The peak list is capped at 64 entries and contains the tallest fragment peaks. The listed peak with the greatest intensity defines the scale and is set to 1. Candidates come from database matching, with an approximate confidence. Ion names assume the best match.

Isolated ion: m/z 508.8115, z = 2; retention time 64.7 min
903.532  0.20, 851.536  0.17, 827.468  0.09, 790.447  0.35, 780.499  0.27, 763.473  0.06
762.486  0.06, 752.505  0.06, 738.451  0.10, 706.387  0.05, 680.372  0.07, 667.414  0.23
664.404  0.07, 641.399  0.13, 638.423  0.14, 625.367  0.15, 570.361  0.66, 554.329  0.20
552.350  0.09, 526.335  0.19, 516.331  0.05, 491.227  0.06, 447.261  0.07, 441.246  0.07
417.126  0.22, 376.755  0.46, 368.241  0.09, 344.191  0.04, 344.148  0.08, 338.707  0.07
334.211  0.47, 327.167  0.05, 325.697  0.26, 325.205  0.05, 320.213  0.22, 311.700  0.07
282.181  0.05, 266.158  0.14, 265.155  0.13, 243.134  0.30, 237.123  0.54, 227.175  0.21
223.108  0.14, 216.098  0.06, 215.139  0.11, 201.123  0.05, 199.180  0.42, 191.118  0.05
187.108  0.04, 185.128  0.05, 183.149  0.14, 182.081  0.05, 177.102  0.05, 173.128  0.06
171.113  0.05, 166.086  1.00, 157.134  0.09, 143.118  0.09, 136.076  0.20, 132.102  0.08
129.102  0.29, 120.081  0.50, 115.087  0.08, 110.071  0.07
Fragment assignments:
ion	m/z
imm. F	120.081
internal IA-CO	157.134
y1+	166.086
internal IA	185.128
a2+	199.180
internal TN	216.098
b2+	227.175
y2+	237.123
internal PIA	282.181
b6-H2O++	325.205
b6-NH3++	325.697
b6++	334.211
internal KTN	344.191
internal KTNP	441.246
y4+	447.261
b5-H2O+	552.350
b5+	570.361
b6+	667.414
a7+	752.505
b7-H2O+	762.486
b7-NH3+	763.473
b7+	780.499
y7+	790.447
b8+	851.536
y8+	903.532
Top candidate: ILKTNPIAF
Reliability: high
PTMs: none | Calculated monoisotopic mass: 1015.6066 Da | Error: +1.8 ppm | Share of listed intensity explained: 56% | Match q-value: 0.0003 | Source protein: Protein DOP1A (DOP1A, Q5JWR5) | Residues: 1391-1399 | Protein's organism: Homo sapiens | Precursor neutral mass: 1015.608 Da | Order taken from the database: K3-N5

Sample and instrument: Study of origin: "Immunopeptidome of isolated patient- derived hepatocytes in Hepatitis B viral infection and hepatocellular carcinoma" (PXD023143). The sample under study is from Homo sapiens. The study maps HLA class I peptides presented by primary hepatocytes isolated from liver tissue of patients with HBV infection and/or hepatocellular carcinoma, to find HBV-derived and tumour-associated antigen peptides for immunotherapy. Hepatocytes from tumour-free and tumour tissues were isolated without perfusion, HLA-I complexes were immunoprecipitated, and the eluted peptides were identified by LC-MS/MS. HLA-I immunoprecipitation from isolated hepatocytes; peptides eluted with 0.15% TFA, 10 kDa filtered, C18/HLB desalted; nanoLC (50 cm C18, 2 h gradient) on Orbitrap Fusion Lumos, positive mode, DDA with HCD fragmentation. Experimental condition: extract: HLA-I bound peptides (immunoprecipitation). There was no protease digestion in this experiment. Spectra were recorded on Orbitrap Fusion Lumos using HCD fragmentation.